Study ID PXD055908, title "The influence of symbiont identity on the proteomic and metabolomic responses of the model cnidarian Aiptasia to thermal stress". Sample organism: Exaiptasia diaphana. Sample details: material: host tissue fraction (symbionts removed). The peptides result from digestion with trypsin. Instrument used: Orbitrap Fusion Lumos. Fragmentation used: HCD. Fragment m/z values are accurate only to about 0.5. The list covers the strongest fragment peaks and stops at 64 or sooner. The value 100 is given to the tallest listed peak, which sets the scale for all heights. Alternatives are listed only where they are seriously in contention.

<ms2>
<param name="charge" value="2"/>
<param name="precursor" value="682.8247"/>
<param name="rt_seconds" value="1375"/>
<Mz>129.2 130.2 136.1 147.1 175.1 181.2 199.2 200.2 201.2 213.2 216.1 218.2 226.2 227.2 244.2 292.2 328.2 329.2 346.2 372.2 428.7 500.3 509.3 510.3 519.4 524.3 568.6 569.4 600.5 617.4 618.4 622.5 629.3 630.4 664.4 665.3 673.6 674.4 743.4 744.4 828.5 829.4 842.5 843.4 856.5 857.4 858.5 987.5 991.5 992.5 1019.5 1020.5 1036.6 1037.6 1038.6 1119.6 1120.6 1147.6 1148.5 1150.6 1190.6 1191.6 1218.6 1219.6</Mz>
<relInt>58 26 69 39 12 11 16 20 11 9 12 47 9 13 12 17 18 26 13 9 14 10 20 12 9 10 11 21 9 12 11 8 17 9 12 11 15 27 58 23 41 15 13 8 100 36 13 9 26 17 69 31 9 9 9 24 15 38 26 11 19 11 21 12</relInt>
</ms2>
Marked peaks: 147.1 = y1, 218.2 = y2, 346.2 = y3, 509.3 = y4, 622.5 = y5, 500.3 = b4, 629.3 = b5, 743.4 = b6, 856.5 = b7, 1019.5 = b8, 1147.6 = b9, 1218.6 = b10, 129.2 = y1-H2O, 200.2 = y2-H2O, 328.2 = y3-H2O, 329.2 = y3-NH3, 991.5 = a8, 1190.6 = a10, 1119.6 = y9-NH3 or a9, 136.1 = imm. Y, 630.4 = b5 iso1, 744.4 = b6 iso1, 857.4 = b7 iso1, 1020.5 = b8 iso1, 1148.5 = b9 iso1, 1219.6 = b10 iso1
Leading candidate: (ac)-ADRDENIYQAK
Posterior probability: 99%
Chemical formula: C57H89N17O22
Theoretical neutral mass: 1363.6368 Da
Precursor mass error: -1.4 ppm
Explained intensity: 62%
Backbone bonds with an ion: 7 of 10
Measured neutral mass: 1363.635 Da
Residues the ladder does not order: A1-D4